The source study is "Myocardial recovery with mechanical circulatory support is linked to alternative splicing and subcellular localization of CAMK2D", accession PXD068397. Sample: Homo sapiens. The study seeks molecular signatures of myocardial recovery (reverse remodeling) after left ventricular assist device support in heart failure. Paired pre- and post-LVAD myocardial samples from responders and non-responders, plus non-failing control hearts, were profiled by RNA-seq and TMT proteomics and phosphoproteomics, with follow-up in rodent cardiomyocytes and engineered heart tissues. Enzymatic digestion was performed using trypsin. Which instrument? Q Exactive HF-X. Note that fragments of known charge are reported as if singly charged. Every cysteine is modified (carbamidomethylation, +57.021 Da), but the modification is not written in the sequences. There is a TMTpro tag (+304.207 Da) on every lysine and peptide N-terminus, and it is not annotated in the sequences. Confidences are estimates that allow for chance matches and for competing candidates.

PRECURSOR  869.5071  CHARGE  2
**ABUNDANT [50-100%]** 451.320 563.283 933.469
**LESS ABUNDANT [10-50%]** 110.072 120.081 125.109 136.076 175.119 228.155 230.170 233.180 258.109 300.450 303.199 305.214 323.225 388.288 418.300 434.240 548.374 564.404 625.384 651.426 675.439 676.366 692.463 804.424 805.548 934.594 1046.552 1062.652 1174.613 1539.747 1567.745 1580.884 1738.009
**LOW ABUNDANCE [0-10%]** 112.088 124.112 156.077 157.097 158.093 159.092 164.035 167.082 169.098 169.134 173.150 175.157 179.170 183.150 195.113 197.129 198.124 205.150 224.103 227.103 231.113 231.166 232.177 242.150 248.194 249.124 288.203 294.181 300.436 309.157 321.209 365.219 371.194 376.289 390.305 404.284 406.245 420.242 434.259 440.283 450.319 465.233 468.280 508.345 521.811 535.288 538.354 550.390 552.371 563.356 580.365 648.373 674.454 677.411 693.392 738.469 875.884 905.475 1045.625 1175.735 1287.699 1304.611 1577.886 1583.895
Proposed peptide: M[+15.9949]E[-18.0106]IQEIQLK, 0.45; or M[+15.9949]E[-18.0106]LQEIQLK, 0.45
Leucine and isoleucine cannot be told apart here.
Measured neutral mass: 1737.000 Da
Peak identities, assuming the first: 451.32: y1 | 563.28: b2 | 933.47: b5 | 1738.01: precursor | 305.21: tag ion | 804.42: b4 | 676.37: b3 | 564.40: y2 | 692.46: y3 | 1046.55: b6 | 805.55: y4 | 1174.61: b7 | 1062.65: y6 | 675.44: y3-NH3 | 934.59: y5 | 648.37: a3 | 535.29: a2 | 371.19: internal-IQE | 1175.74: y7 | 905.48: a5 | 1045.63: y6-NH3 | 674.45: y3-H2O | 1287.70: b8